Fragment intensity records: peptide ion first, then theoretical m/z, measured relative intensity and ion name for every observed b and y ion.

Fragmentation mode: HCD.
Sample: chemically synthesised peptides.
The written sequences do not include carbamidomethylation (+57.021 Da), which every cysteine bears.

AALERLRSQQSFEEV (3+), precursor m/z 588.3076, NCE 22
118.086 190 y(1)+
247.129 60 y(2)+
513.296 10 b(9)++
577.325 40 b(10)++
620.841 70 b(11)++
694.376 260 b(12)++
758.897 709 b(13)++
810.921 20 y(13)++
823.418 999 b(14)++

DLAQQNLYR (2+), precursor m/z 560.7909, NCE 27
175.119 200 y(1)+
229.118 859 b(2)+
300.155 320 b(3)+
338.182 350 y(2)+
347.188 20 y(5)++
411.217 160 y(6)++
428.214 80 b(4)+
446.735 380 y(7)++
451.266 130 y(3)+
503.277 30 y(8)++
556.273 50 b(5)+
565.309 440 y(4)+
670.315 30 b(6)+
693.368 999 y(5)+
783.400 50 b(7)+
821.426 769 y(6)+
892.464 989 y(7)+
946.463 20 b(8)+

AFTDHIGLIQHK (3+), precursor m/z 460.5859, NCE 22
219.113 110 b(2)+
404.756 10 y(7)++
412.230 20 y(3)+
473.285 60 y(8)++
525.314 20 y(4)+
530.799 60 y(9)++
581.322 999 y(10)++
654.857 200 y(11)++
695.420 60 y(6)+
808.504 20 y(7)+

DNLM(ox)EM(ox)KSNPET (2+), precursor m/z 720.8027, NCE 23
230.077 150 b(2)+
343.161 130 b(3)+
346.161 999 y(3)+
460.204 70 y(4)+
490.197 140 b(4)+
491.204 20 b(8)++
547.236 30 y(5)+
548.226 90 b(9)++
549.726 50 y(9)++
596.752 100 b(10)++
606.268 230 y(10)++
619.239 50 b(5)+
661.274 549 b(11)++
663.289 20 y(11)++
675.331 80 y(6)+
766.275 60 b(6)+
822.366 70 y(7)+
894.370 20 b(7)+
951.409 150 y(8)+
981.402 60 b(8)+
1095.445 669 b(9)+
1098.444 110 y(9)+
1211.528 10 y(10)+